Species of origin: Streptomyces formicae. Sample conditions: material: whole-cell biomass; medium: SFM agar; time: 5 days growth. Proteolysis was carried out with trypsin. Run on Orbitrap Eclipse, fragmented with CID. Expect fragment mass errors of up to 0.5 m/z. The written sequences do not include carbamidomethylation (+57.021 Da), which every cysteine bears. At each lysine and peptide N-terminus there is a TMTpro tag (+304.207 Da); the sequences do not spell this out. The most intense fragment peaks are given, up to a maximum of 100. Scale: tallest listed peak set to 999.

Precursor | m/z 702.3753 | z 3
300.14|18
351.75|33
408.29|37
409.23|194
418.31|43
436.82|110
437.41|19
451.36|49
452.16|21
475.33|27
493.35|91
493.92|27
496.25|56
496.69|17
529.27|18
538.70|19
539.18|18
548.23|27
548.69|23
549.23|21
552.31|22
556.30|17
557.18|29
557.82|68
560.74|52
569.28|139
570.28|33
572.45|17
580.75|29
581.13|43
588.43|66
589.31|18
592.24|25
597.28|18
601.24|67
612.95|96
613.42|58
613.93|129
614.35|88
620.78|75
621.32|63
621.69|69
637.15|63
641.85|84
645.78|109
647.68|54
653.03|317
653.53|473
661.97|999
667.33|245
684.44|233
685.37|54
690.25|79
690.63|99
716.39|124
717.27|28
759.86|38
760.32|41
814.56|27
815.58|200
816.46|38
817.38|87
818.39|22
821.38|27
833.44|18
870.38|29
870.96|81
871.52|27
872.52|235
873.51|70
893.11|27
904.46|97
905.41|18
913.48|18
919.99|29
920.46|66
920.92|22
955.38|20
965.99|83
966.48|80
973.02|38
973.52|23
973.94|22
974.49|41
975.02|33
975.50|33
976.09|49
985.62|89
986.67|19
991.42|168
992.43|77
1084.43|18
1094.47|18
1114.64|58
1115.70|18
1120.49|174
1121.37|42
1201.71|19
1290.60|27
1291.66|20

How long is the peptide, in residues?
The peptide is 17 residues long.

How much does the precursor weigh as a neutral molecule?
2104.104 Da; that is (m/z − 1.00728) times 3.

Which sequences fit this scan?
IGIGGIGIESSTFCPHR
Confidence in the match: confident

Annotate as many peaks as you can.
409.23: y3; 418.31: b1; 436.82: b7(2+); 475.33: b2; 493.35: b8(2+); 496.25: y8(2+); 560.74: y9(2+); 569.28: y4; 570.28: y4 iso1; 588.43: b3; 589.31: b3 iso1; 645.78: y11(2+); 684.44: b5-H2O; 685.37: b5-H2O iso1; 716.39: y5; 717.27: y5 iso1; 815.58: b6; 816.46: b6 iso1; 817.38: y6; 818.39: y6 iso1; 872.52: b7; 873.51: b7 iso1; 904.46: y7; 905.41: y7 iso1; 965.99: b16(2+); 985.62: b8; 986.67: b8 iso1; 991.42: y8; 992.43: y8 iso1; 1114.64: b9; 1115.70: b9 iso1; 1120.49: y9; 1121.37: y9 iso1; 1201.71: b10; 1290.60: y11; 1291.66: y11 iso1

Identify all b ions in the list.
b1, b2, b3, b6, b7, b8, b9, b10 and b16.

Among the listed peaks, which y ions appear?
y3, y4, y5, y6, y7, y8, y9 and y11.